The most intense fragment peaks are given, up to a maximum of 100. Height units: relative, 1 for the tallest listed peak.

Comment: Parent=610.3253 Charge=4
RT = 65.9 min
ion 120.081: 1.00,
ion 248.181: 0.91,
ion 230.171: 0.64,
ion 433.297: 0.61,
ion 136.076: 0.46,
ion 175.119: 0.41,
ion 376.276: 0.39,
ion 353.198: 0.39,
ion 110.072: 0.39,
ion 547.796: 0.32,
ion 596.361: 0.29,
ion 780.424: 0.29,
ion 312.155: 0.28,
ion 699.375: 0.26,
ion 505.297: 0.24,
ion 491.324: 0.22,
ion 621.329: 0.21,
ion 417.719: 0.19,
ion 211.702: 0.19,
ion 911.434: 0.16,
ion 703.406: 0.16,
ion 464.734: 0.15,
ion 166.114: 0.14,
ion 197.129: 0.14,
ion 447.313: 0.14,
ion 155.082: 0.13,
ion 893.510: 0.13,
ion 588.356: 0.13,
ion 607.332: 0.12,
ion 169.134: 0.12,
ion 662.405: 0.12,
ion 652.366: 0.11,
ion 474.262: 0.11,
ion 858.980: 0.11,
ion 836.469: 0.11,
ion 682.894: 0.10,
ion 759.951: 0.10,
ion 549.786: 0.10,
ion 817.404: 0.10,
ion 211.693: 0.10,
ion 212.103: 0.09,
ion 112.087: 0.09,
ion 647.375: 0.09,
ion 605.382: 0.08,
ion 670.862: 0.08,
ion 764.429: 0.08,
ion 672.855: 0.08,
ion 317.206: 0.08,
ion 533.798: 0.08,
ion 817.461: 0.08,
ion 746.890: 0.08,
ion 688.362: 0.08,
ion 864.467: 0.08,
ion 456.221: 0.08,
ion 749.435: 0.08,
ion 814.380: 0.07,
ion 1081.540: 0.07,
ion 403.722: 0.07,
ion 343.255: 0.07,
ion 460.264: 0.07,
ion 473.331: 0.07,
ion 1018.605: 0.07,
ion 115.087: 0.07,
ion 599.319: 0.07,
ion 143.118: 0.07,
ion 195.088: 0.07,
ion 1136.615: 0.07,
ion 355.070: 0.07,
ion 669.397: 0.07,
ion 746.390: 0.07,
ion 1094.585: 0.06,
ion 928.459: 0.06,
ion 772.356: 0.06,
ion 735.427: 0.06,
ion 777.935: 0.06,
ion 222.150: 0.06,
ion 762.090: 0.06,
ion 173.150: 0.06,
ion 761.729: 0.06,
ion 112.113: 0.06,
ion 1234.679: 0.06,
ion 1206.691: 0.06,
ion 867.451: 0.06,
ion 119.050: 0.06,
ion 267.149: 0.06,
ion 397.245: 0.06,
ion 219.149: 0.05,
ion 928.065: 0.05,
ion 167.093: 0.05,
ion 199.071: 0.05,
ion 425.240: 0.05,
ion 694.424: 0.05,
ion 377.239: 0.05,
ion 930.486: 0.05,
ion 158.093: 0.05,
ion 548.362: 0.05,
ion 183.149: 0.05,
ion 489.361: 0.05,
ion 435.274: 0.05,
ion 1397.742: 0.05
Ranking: {"[+229.1629]-GRFDEIFFVGLPNQEERR": 0.99}
Formula: C107[13C]4H169N30[15N]O31 | Calculated monoisotopic mass: 2437.2705 Da | Error: +0.6 ppm | Matched intensity: 38% | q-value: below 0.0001 | Species: Synechococcus elongatus | Precursor neutral mass: 2437.272 Da
Annotation: 112.087 R-NH3 immonium; 120.081 F immonium; 158.093 y1-NH3; 166.114 y2^2+; 175.119 y1; 222.150 b2^2+; 230.171 whole tag; 353.198 b4^2+; 417.719 b5^2+; 456.221 y7-NH3^2+; 460.264 y3; 464.734 y7^2+; 474.262 b6^2+; 547.796 b7^2+; 549.786 y9^2+; 599.319 y10^2+; 621.329 b8^2+; 670.862 b9^2+; 672.855 y11^2+; 688.362 b4-NH3; 699.375 b10^2+; 746.390 y12^2+; 746.890 y12^2+ M+1; 814.380 y6-NH3; 817.404 b5-NH3; 867.451 y14^2+; 911.434 y7-NH3; 928.459 y7; 930.486 b6-NH3; 1081.540 y9-NH3; 1094.585 b7; 1397.742 b10
Looks chimeric with: [+229.1629]-FQFQIVSSGGTAK[+229.1629] (3+, m/z 610.02): 376.276 y1; 447.313 y2; 505.297 b2; 548.362 y3; 605.382 y4; 652.366 b3; 662.405 y5; 749.435 y6; 780.424 b4; 836.469 y7; 893.510 b5

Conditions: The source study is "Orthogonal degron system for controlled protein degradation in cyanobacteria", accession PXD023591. The specimen is from Synechococcus elongatus PCC 7942 = FACHB-805. Sample conditions: strain: PCC 7942; method: TMT labelling, nanoLC-MS/MS Q Exactive HF-X, HCD DDA; mixed conditions: uninduced, 2 h induced, 4 h induced degron system (3 replicates each). The enzyme used for digestion was trypsin.